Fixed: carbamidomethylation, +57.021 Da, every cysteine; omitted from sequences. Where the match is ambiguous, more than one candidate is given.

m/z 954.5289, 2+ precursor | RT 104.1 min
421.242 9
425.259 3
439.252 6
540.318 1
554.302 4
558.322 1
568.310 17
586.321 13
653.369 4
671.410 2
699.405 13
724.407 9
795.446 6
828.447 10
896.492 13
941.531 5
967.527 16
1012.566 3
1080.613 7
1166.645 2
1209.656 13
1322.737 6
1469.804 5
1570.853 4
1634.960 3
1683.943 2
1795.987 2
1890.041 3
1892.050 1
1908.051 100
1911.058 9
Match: [-17.0265]-QILTFIEIATAAVEHIR
Confidence: high, 99%
Modified residues: cyclisation to pyroglutamate on the N-terminus | Molecular formula: C88H142N22O25 | Intensity explained: 93% | Bonds covered: 13 of 16 | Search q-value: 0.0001 | Protein match: Vitellogenin-2-like (LOC116055327, A0A8D0B0Y1) | Location: 253-269 | Measured neutral mass: 1907.043 Da | Order not shown by the fragments: Q1-I2, H15-R17
What each peak is:
421.242 9 b4-H2O
425.259 3 y3
439.252 6 b4
540.318 1 unassigned
554.302 4 y4
558.322 1 a5
568.310 17 b5-H2O
586.321 13 b5
653.369 4 y5
671.410 2 a6
699.405 13 b6
724.407 9 y6
795.446 6 y7
828.447 10 b7
896.492 13 y8
941.531 5 b8
967.527 16 y9
1012.566 3 b9
1080.613 7 y10
1166.645 2 b11-H2O
1209.656 13 y11
1322.737 6 y12
1469.804 5 y13
1570.853 4 y14
1634.960 3 unassigned
1683.943 2 y15
1795.987 2 unassigned
1890.041 3 unassigned
1892.050 1 unassigned
1908.051 100 precursor
1911.058 9 unassigned

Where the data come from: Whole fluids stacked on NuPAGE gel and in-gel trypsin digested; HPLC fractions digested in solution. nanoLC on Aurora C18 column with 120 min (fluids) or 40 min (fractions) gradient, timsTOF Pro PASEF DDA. Digestion enzyme: trypsin. Measured on timsTOF Pro.